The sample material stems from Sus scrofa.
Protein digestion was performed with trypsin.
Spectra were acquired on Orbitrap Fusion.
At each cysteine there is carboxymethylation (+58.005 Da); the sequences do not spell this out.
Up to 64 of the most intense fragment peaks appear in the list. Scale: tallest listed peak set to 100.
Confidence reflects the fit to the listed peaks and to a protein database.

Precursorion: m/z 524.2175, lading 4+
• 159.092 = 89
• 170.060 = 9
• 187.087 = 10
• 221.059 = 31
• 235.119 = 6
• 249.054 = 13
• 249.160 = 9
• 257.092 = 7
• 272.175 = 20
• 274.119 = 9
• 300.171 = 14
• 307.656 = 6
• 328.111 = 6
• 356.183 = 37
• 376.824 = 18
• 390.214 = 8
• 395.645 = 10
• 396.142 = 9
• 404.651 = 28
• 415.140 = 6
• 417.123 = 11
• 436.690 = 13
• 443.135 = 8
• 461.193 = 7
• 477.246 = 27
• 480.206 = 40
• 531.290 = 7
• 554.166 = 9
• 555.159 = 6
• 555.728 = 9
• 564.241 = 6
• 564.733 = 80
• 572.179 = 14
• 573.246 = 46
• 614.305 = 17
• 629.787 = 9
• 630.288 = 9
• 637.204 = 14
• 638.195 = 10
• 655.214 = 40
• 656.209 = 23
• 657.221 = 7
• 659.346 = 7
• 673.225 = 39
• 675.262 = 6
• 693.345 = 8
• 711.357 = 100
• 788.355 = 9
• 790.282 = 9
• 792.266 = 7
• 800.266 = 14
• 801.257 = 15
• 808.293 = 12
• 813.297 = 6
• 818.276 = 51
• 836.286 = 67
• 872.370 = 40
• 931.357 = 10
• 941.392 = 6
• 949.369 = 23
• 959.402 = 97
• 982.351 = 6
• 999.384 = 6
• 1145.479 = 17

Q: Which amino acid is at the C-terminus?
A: K, lysine.

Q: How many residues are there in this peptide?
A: Residues: 17.

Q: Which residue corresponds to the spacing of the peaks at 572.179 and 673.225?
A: The observed gap, 101.046, agrees with the residue mass of threonine (T), 101.048.

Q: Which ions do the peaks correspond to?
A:
390.214	y3
477.246	y4
614.305	y5
307.656	y5++
711.357	y6
356.183	y6++
872.370	y7
436.690	y7++
959.402	y8
480.206	y8++
1145.479	y9
573.246	y9++
629.787	y10++
249.054	b2
443.135	b4
572.179	b5
673.225	b6
836.286	b7
949.369	b8
693.345	y6-H2O
941.392	y8-H2O
564.241	y9-H2O++
564.733	y9-NH3++
554.166	b5-H2O
655.214	b6-H2O
328.111	b6-H2O++
818.276	b7-H2O
931.357	b8-H2O
221.059	a2
415.140	a4
808.293	a7
235.119	int PH
272.175	int LW-CO
274.119	int WS
300.171	int LW
159.092	imm. W
630.288	y10++ isotope

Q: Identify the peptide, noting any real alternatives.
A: CSGHETYLWSCPHSGWK
Estimated probability: 0.99
Other possibilities: n/a

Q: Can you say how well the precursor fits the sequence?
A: Theoretical m/z = 524.2175, thus error = +0.1 ppm.

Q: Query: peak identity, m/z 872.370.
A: The signal at m/z 872.370 is annotated y7: the last 7 residues (CPHSGWK), charge 1+.